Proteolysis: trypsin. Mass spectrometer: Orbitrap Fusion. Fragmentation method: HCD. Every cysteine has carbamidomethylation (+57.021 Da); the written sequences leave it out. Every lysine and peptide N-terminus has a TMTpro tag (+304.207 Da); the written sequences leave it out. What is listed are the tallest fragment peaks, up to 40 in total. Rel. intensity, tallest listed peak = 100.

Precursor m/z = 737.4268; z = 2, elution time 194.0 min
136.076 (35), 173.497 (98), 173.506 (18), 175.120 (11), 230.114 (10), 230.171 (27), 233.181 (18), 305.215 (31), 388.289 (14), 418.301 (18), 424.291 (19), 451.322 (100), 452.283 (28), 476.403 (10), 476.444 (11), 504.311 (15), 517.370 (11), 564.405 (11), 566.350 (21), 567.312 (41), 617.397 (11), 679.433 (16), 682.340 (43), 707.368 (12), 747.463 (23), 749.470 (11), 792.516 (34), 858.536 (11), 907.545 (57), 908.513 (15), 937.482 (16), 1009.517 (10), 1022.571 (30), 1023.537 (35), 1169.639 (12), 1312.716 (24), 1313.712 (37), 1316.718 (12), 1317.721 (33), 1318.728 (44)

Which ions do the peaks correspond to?
mz,ion
451.322,y1
564.405,y2
792.516,y4
907.545,y5
1022.571,y6
452.283,b1
567.312,b2
682.340,b3
1023.537,b6
424.291,a1
305.215,tag ion

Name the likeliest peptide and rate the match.
FDDEVLK [very high, 98%]

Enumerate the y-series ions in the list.
y1, y2, y4, y5 and y6.

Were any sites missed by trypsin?
None present.

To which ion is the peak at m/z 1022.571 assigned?
At m/z 1022.571 the ion is y6, which denotes the last 6 residues (DDEVLK), charge 1+.

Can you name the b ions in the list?
b1, b2, b3 and b6.